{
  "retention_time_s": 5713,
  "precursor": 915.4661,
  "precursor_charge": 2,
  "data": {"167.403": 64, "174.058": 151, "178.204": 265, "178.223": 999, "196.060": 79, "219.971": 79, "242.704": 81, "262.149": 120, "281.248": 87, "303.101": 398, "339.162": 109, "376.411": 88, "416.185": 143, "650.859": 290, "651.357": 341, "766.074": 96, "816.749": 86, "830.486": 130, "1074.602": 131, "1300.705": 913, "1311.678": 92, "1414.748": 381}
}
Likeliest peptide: [Acetyl]-MEINPEMLNK[GG]VLSR (confidence 99%)
Mods: acetylation on the N-terminus and a diglycine remnant of ubiquitin on K10
Formula: C77H132N22O25S2
Theoretical neutral mass: 1828.9175 Da
Explained intensity: 59%
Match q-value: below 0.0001
From protein: Ubiquitin carboxyl-terminal hydrolase isozyme L1 (UCHL1, P09936)
Position in protein: 6-19
Precursor neutral mass: 1828.918 Da
Annotation:
y10 1300.71
b2 303.10
y11 1414.75
y10(2+) 13C 651.36
y10(2+) 650.86
b1 174.06
b3 416.19
y8 1074.60
y6 830.49
y2 262.15

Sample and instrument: Biological source: Homo sapiens. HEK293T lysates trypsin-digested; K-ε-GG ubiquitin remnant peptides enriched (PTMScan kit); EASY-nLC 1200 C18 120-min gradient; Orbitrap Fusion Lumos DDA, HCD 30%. The sample: strain: HEK293T; material: cells; genotype: mysterin wild type overexpression; extract: K-ε-GG ubiquitin remnant peptide enrichment. Proteins were digested with trypsin. MS instrument: Orbitrap Fusion Lumos | fragmentation: HCD.